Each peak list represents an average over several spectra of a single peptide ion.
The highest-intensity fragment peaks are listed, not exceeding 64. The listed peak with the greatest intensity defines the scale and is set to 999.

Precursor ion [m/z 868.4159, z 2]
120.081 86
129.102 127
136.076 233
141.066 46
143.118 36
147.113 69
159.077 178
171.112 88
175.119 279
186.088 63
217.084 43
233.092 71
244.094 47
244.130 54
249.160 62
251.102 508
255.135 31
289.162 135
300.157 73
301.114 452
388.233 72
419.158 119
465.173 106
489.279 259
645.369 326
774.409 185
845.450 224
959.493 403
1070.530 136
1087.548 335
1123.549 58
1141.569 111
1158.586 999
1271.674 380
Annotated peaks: y1 +R 175.119; y2 +N 289.162; y3 +V 388.233; y4 +T 489.279; y6 +GV 645.369; y7 +E 774.409; y8 +A 845.450; y9 +N 959.493; y10 +Q 1087.548; y11 +A 1158.586; y12 +I 1271.674; y10-NH3 1070.530; y11-NH3 1141.569; a2 159.077; NA internal 186.088; Imm-Y 136.076
Top candidate: DAN(+0.98)YIAQNAEGVTVNR 0.99
Mods: deamidation on N3
Molecular formula: C72H114N22O28
Calculated mass: 1734.8173 Da
Bond coverage: 11 of 15
Source protein: Formate dehydrogenase-O major subunit (fdoG, P32176)
Position in protein: 142-157

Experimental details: The sample material stems from Escherichia coli. The fragmentation method was HCD.